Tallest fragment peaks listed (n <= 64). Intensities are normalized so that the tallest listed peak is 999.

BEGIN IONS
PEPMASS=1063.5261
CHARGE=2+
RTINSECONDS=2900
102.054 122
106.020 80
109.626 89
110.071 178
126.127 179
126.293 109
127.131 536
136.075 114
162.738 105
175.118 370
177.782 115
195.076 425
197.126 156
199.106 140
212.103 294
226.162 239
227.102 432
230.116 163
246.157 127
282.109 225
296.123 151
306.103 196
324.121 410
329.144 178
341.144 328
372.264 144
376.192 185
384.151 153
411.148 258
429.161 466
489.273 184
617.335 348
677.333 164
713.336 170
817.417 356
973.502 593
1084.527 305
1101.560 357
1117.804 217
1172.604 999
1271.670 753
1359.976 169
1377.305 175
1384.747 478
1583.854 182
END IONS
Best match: NPESDAQLVAQGVAEQLSNR [0.99]
PTMs: none
Formula: C87H144N28O34
Theoretical neutral mass: 2125.0400 Da
Backbone bonds with an ion: 13 of 19
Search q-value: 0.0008
Protein: Small ribosomal subunit protein uS3 (rpsC, A0AA45L2V8)
Species: Actinosynnema pretiosum
Neutral mass: 2125.038 Da
Peak annotations: immonium E 102.054, y1 175.118, b2-17 195.076, PE-28 internal 199.106, b2 212.103, PE internal 227.102, b3-17 324.121, AEQ internal 329.144, b3 341.144, y3 376.192, b4-17 411.148, PESD internal 429.161, y4 489.273, y5 617.335, y7 817.417, y9 973.502, y10-17 1084.527, y10 1101.560, y11 1172.604, y12 1271.670, y13 1384.747, y15 1583.854

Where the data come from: Sample species: Actinosynnema pretiosum. The study asks which proteins of the ansamitocin P-3 (AP-3) producer Actinosynnema pretiosum bind its own product. Cell lysates were photo-crosslinked with an AP-3-derived diazirine-alkyne probe (QG-YNE) or a control probe lacking AP-3 (dead-YNE), enriched on streptavidin, and compared by TMT 2-plex in three assays with different UV exposure times. The proteins underwent trypsin digestion. Note that the data were acquired on Orbitrap Fusion Lumos with HCD fragmentation.